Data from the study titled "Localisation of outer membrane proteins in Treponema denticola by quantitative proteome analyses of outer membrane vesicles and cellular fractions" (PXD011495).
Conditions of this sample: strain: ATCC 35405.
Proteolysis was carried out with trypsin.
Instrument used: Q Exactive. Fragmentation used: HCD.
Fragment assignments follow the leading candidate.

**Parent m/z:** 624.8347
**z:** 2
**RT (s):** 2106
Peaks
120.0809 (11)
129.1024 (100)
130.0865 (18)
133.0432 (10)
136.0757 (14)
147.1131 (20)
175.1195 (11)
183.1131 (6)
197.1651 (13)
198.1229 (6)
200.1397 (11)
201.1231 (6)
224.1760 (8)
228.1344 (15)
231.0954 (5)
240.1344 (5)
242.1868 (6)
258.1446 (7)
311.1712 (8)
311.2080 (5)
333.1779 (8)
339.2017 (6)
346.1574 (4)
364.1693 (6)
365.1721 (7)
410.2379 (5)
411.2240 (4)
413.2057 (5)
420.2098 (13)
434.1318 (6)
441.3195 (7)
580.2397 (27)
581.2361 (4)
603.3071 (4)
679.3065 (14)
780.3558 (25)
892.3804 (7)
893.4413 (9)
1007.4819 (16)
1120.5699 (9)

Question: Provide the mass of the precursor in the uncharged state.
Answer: Result 1247.655 Da; calc: (m/z − 1.00728) × 2.

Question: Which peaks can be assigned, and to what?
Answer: y1 (147.11) | y3 (333.18) | y4 (420.21) | y5 (580.24) | y6 (679.31) | y7 (780.36) | y8 (893.44) | y9 (1007.48) | y10 (1120.57) | b2 (242.19) | y1-H2O (129.10) | y1-NH3 (130.09) | y2-H2O (258.14) | b2-H2O (224.18) | b3-NH3 (339.20) | int. C[Carbamidomethyl]SGE (434.13) | immonium C(cam) (133.04)

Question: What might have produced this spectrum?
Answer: KLNITVC[Carbamidomethyl]SGEK
Confidence in the match: very strong, 99%

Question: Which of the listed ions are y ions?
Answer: y1, y3, y4, y5, y6, y7, y8, y9 and y10.

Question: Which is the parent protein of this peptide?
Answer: Uncharacterized protein (TDE_1255, Q73NA0), residues 127 to 137.